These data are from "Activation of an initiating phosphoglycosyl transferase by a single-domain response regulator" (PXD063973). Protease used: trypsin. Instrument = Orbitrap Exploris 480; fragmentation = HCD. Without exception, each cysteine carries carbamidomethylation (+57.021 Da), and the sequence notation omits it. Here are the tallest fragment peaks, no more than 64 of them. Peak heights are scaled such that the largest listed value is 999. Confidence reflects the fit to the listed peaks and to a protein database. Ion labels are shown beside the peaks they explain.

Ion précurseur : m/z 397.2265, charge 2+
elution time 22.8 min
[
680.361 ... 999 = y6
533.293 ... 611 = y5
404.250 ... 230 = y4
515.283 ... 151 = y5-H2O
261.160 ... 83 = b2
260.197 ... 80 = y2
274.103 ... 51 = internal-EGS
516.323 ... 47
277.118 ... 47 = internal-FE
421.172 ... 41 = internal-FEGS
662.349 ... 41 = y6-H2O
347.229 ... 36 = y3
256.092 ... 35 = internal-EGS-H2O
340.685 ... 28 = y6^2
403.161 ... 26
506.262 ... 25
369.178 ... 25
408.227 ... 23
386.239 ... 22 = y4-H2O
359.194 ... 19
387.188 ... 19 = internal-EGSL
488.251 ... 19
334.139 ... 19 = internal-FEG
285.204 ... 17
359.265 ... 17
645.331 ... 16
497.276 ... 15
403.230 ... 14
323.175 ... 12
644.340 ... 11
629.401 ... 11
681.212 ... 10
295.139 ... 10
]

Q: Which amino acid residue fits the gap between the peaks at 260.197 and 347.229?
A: The distance between the peaks is 87.032, which fits the residue mass of serine (S), 87.032.

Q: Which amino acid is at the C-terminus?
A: K, that is, lysine.

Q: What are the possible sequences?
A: IFEGSLK, 99%

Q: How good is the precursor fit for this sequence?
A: With a calculated m/z of 397.2264, the error comes to +0.4 ppm.